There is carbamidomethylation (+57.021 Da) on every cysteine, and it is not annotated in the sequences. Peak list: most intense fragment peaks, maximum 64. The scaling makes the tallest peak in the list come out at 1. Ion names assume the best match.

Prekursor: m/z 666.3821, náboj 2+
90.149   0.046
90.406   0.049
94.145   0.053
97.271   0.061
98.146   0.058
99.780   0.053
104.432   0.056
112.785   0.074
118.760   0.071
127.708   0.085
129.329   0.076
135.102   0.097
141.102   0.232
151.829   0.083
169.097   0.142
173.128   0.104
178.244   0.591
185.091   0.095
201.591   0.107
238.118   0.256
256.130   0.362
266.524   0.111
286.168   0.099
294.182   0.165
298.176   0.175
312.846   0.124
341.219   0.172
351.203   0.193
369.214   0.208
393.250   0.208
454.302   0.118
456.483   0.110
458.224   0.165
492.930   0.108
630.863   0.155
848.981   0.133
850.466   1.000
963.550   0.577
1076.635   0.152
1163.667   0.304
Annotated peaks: 294.182 y2 | 393.250 y3 | 850.466 y8 | 963.550 y9 | 1076.635 y10 | 1163.667 y11 | 630.863 y12(2+) | 169.097 b2 | 256.130 b3 | 369.214 b4 | 238.118 b3-H2O | 351.203 b4-H2O | 141.102 a2 | 341.219 a4 | 185.091 int(PS) | 298.176 int(PSI)
Top candidate: APSIIGASLEVFK (firm)
Elemental formula: C62H102N14O18; Calculated mass: 1330.7497 Da; Error: -0.0 ppm; Share of listed intensity explained: 63%; Bond coverage: 7 of 12; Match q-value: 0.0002; Species: Prevotella intermedia; Measured neutral mass: 1330.750 Da; Order not fixed by the main ion series: G6-E10, F12-K13

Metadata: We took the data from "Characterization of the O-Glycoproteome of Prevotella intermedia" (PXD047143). Organism: Prevotella intermedia ATCC 25611 = DSM 20706. Protease used: trypsin. Measurements were performed with Orbitrap Fusion Lumos as the instrument.